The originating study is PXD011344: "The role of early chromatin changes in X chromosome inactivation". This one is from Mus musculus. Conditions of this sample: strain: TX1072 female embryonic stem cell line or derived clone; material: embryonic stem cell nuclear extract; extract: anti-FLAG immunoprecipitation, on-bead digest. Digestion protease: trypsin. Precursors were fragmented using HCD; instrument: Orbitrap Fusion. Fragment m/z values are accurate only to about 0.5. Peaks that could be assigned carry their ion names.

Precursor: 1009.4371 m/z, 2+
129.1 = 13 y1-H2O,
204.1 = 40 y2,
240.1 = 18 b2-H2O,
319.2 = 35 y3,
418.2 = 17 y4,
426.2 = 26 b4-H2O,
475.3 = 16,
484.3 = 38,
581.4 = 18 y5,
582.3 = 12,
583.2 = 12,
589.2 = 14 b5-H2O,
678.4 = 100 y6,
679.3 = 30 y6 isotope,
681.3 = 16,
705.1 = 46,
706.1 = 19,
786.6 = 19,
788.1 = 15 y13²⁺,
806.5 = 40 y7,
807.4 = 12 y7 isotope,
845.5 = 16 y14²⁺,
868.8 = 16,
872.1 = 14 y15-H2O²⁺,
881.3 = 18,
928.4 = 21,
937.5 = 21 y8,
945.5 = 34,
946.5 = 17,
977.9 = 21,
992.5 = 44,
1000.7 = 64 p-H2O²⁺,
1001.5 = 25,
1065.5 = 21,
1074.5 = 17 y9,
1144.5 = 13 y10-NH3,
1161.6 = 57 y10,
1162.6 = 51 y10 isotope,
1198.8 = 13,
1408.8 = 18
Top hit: EQADYC(+47.98)VSHMKPYVDGK
Conf.: 90%
Modified residues: trioxidation on C6
Elemental formula: C85H128N22O31S2
Calculated mass: 2016.8557 Da
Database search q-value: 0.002
Taxon: Mus musculus
Precursor neutral mass: 2016.860 Da